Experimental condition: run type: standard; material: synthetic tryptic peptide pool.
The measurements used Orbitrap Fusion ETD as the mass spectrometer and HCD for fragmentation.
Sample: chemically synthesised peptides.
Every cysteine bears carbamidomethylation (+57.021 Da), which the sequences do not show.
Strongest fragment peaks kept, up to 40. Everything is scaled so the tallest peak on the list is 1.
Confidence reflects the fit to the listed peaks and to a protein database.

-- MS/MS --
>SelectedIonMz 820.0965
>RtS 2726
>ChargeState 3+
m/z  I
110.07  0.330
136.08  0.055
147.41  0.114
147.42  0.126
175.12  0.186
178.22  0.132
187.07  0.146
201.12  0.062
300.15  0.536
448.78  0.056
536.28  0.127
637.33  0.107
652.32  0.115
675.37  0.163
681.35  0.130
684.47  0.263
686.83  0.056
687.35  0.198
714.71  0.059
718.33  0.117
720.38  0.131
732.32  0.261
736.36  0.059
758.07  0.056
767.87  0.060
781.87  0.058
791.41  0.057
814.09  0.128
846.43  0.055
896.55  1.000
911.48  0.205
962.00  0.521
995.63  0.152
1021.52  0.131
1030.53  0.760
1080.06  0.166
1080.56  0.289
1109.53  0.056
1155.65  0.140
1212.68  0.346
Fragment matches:
ion	m/z
y1 +R	175.12
y6	684.47
y8 +PD	896.55
y8²⁺	448.78
y10 +CV	1155.65
y11 +G	1212.68
y12²⁺ +H	675.37
y16²⁺	911.48
y17²⁺ +T	962.00
y18²⁺ +H	1030.53
y19²⁺ +V	1080.06
y19³⁺	720.38
y20³⁺ +I	758.07
b2 +DA	187.07
b3 +I	300.15
b5 +VH	536.28
b6 +T	637.33
b10	1109.53
b12²⁺ +HG	652.32
b13²⁺ +C	732.32
y15-NH3²⁺	846.43
y18-H2O²⁺	1021.52
parent-H2O³⁺	814.09
imm(H)	110.07
y19²⁺ 13C	1080.56
Proposed peptides:
1) DAIVHTLQACHGCVPDLALVLR	firm, 99%
Molecular formula: C106H176N32O31S2
Theoretical neutral mass: 2457.2621 Da
Error: +2.3 ppm
Share of listed intensity explained: 81%
Bonds covered: 12 of 21
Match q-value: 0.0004
Neutral mass: 2457.268 Da
Order not shown by the fragments: D1-A2, L7-C10, P15-D16, L17-L21